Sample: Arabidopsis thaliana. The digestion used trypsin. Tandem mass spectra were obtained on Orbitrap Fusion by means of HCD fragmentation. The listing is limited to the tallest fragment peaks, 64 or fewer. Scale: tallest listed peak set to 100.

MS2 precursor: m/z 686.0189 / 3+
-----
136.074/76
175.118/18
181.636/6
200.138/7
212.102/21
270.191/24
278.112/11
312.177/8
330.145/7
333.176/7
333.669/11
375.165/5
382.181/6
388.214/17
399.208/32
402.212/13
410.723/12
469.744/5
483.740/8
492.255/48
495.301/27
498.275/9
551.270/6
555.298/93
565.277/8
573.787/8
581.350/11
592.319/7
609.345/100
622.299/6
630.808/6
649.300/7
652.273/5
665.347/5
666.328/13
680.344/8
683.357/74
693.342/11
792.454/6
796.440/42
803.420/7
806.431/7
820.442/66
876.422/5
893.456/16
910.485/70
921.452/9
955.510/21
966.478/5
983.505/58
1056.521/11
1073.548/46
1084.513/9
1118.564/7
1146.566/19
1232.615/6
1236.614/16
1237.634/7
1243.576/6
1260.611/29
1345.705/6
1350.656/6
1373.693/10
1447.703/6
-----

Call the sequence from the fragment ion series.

The precursor, m/z 686.0189 with charge state 3+, has neutral mass 2055.035 Da.

y ladder (C-terminus first), start = water + proton (19.018):
y1 175.118: +156.100 = R
y2 312.177: +137.059 = H
y3 399.208: +87.031 = S
y4 498.275: +99.067 = V
y5 555.298: +57.023 = G
y6 683.357: +128.059 = Q
y7 796.440: +113.083 = L/I
y8 910.485: +114.045 = N
y9 1073.548: +163.063 = Y
y10 1236.614: +163.066 = Y
y11 1350.656: +114.042 = N
y12 1447.703: +97.047 = P
Remainder from the last y ion to MH+: 608.34 = an unassigned stretch

In the b series, reading runs from the N-terminus and begins at a proton (1.007):
b2 270.191: +269.184 = possibly L/I + R (order not shown)
b4 495.301: +225.110 = possibly P + Q (order not shown)
b5 609.345: +114.044 = N
b7 820.442: +211.097 = possibly N + P (order not shown)
b8 983.505: +163.063 = Y
b9 1146.566: +163.061 = Y
b10 1260.611: +114.045 = N
b11 1373.693: +113.082 = L/I

These steps get as far as <gap 269.184><gap 225.110>NPNYYNLQGVSHR, leaving the gaps open. Leu and Ile weigh the same, so both are written L.

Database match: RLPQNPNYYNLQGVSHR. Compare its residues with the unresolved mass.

RL accounts for the 269.184 gap (calc. 269.185).
PQ accounts for the 225.110 gap (calc. 225.111).
Calculated mass 2055.040 Da; observed 2055.035 Da.

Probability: 0.99
Peak identities: y1 = 175.118, y2 = 312.177, y3 = 399.208, y4 = 498.275, y5 = 555.298, y6 = 683.357, y7 = 796.440, y8 = 910.485, y9 = 1073.548, y10 = 1236.614, y11 = 1350.656, y12 = 1447.703, b2 = 270.191, b4 = 495.301, b5 = 609.345, b7 = 820.442, b7++ = 410.723, b8 = 983.505, b8++ = 492.255, b9 = 1146.566, b9++ = 573.787, b10 = 1260.611, b10++ = 630.808, b11 = 1373.693, y3-NH3 = 382.181, y6-H2O = 665.347, y6-NH3 = 666.328, y6-H2O++ = 333.176, y6-NH3++ = 333.669, y8-NH3 = 893.456, y9-NH3 = 1056.521, b5-NH3 = 592.319, b7-NH3 = 803.420, b7-NH3++ = 402.212, b8-NH3 = 966.478, b8-NH3++ = 483.740, b9-NH3++ = 565.277, b10-NH3 = 1243.576, b10-NH3++ = 622.299, a5 = 581.350, a8 = 955.510, a9 = 1118.564, a10 = 1232.615, a11 = 1345.705, parent-NH3+++ = 680.344, int NP = 212.102, int NY = 278.112, int PNY = 375.165, int PNYYN = 652.273, imm(Y) = 136.074